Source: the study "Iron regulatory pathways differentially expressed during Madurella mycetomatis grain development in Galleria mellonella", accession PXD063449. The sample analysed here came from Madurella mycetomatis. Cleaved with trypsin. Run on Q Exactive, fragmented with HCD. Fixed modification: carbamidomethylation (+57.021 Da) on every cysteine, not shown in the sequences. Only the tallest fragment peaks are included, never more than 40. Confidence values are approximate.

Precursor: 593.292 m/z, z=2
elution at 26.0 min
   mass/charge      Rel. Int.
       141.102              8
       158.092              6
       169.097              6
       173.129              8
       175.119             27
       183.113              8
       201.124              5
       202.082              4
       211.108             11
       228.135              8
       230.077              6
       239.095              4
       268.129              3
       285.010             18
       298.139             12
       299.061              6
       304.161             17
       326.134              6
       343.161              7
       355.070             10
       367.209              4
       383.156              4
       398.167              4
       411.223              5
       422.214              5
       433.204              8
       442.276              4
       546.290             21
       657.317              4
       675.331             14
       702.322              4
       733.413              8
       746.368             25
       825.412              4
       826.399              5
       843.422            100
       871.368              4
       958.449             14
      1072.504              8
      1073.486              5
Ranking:
* INDPAELEER	firm, 99%
Mods: none; Chemical formula: C49H80N14O20; Calculated monoisotopic mass: 1184.5673 Da; Protein's organism: Madurella mycetomatis; Precursor neutral mass: 1184.569 Da; Stretches of unproven order: I1-N2
Ions assigned: 843.422 (y7), 175.119 (y1), 746.368 (y6), 546.290 (y4), 304.161 (y2), 675.331 (y5), 958.449 (y8), 298.139 (int. PAE), 211.108 (b2-NH3), 141.102 (int. PA-CO), 228.135 (b2), 433.204 (y3), 343.161 (b3), 169.097 (int. PA), 230.077 (int. ND), 326.134 (b3-NH3), 158.092 (y1-NH3), 411.223 (int. PAEL), 422.214 (y7^2+), 826.399 (y7-NH3), 657.317 (y5-H2O), 825.412 (y7-H2O), 202.082 (int. ND-CO), 398.167 (int. NDPA)